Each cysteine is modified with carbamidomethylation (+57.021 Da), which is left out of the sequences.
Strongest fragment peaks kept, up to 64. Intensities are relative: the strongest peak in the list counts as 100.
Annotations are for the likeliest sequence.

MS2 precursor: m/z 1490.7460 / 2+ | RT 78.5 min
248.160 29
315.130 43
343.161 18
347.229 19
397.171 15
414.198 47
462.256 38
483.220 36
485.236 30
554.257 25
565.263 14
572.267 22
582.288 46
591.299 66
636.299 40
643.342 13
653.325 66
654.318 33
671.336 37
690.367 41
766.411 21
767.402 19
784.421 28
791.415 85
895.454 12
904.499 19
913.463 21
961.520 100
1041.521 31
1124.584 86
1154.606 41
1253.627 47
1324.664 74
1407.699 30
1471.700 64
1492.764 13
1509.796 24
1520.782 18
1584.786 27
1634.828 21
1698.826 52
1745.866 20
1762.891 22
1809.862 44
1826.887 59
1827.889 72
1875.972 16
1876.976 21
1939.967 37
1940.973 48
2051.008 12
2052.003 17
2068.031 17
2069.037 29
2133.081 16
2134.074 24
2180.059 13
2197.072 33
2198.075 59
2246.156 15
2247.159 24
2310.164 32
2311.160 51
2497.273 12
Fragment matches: 248.16 (y2 +TK) | 347.23 (y3 +V) | 462.26 (y4 +D) | 591.30 (y5 +E) | 690.37 (y6 +V) | 791.42 (y7 +T) | 904.50 (y8 +L) | 961.52 (y9 +G) | 1124.58 (y10 +Y) | 1253.63 (y11 +E) | 1324.66 (y12 +A) | 1471.70 (y13 +M[Oxidation]) | 1584.79 (y14 +L) | 1698.83 (y15 +N) | 1826.89 (y16 +Q) | 1939.97 (y17 +I) | 2068.03 (y18 +Q) | 2197.07 (y19 +E) | 2310.16 (y20 +I) | 315.13 (b3 +ANE) | 414.20 (b4 +V) | 485.24 (b5 +A) | 572.27 (b6 +S) | 671.34 (b7 +V) | 784.42 (b8 +I) | 913.46 (b9 +E) | 1041.52 (b10 +Q) | 1154.61 (b11 +I) | 1509.80 (b14 +QNL) | 1407.70 (y13-CH4SO) | 1520.78 (y14-CH4SO) | 1634.83 (y15-CH4SO) | 1762.89 (y16-CH4SO) | 1809.86 (y16-NH3) | 1875.97 (y17-CH4SO) | 2051.01 (y18-NH3) | 2133.08 (y19-CH4SO) | 2180.06 (y19-NH3) | 2246.16 (y20-CH4SO) | 397.17 (b4-NH3) | 554.26 (b6-H2O) | 653.33 (b7-H2O) | 766.41 (b8-H2O) | 895.45 (b9-H2O) | 1492.76 (b14-NH3) | 643.34 (a7) | 343.16 (NEV internal) | 1827.89 (y16 isotope) | 1876.98 (y17-CH4SO isotope) | 1940.97 (y17 isotope) | 2052.00 (y18-NH3 isotope) | 2069.04 (y18 isotope) | 2134.07 (y19-CH4SO isotope) | 2198.08 (y19 isotope) | 2247.16 (y20-CH4SO isotope) | 2311.16 (y20 isotope)
Peptide candidates:
#1 ANEVASVIEQIQNLM[Oxidation]AEYGLTVEDVTK	almost certain, 99%
Formula: C128H210N32O47S; Calculated monoisotopic mass: 2979.4747 Da; Precursor error: +0.9 ppm; Matched intensity: 90%; Cleavages seen: 23 of 26; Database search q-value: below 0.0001; Neutral mass: 2979.477 Da; Order taken from the database: A1-E3, T26-K27

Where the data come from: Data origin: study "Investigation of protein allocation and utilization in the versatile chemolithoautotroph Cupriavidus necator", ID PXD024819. Origin (species): Cupriavidus necator H16. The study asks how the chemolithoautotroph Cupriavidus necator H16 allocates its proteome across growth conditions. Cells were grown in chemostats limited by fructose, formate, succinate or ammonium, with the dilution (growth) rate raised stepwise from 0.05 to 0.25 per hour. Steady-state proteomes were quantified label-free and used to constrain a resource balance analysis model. The sample: strain: H16 (DSM 428); genome: GCA_000009285.2; material: whole cells; setting: chemostat steady state; medium: minimal medium, ammonium limitation (fructose carbon source); dilution rate: 0.25 per hour. The peptides result from digestion with trypsin. Setup: Q Exactive HF, HCD.